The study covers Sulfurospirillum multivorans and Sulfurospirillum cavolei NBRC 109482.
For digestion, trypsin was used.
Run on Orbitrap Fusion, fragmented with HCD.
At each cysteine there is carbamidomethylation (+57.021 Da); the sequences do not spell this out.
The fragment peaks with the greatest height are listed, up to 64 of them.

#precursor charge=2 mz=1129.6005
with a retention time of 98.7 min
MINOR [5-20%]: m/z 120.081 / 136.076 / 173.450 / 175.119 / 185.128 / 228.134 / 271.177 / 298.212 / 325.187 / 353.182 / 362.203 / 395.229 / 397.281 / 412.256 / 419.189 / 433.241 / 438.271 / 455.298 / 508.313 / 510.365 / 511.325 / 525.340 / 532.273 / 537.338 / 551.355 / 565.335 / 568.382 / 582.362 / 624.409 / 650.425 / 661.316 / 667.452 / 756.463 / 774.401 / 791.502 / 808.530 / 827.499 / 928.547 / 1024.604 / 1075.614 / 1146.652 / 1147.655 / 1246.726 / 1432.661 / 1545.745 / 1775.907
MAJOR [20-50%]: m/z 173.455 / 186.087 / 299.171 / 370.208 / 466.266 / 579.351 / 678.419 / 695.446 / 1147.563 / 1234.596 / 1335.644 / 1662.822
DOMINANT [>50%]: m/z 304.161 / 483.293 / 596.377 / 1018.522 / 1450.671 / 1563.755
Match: ANIALLVLDTSEPFLELDER
Posterior probability: 98%
Chemical formula: C101H164N24O34
Bond coverage: 17 of 19
Observed mass: 2257.186 Da
Residues the ladder does not order: A1-N2, P13-F14
Marked peaks: 120.081 -> imm F | 175.119 -> y1 | 185.128 -> internal IA | 186.087 -> b2 | 228.134 -> internal NI | 271.177 -> a3 | 298.212 -> internal IAL | 299.171 -> b3 | 304.161 -> y2 | 353.182 -> b4-NH3 | 370.208 -> b4 | 397.281 -> internal ALLV | 412.256 -> internal NIAL | 419.189 -> y3 | 455.298 -> a5 | 466.266 -> b5-NH3 | 483.293 -> b5 | 532.273 -> y4 | 568.382 -> a6 | 579.351 -> b6-NH3 | 596.377 -> b6 | 661.316 -> y5 | 667.452 -> a7 | 678.419 -> b7-NH3 | 695.446 -> b7 | 774.401 -> y6 | 791.502 -> b8-NH3 | 808.530 -> b8 | 1018.522 -> y8 | 1024.604 -> b10 | 1147.563 -> y9 | 1234.596 -> y10 | 1335.644 -> y11 | 1432.661 -> y12-H2O | 1450.671 -> y12 | 1545.745 -> y13-H2O | 1563.755 -> y13 | 1662.822 -> y14 | 1775.907 -> y15
Apparently also in the isolation window: TAYTSVSSDDNVILGMGNGAGGAVAFTAPLIAGASK (3+), giving 362.203 -> y4 | 433.241 -> y5 | 756.463 -> y8 | 827.499 -> y9 | 928.547 -> y10 | 1075.614 -> y11 | 1146.652 -> y12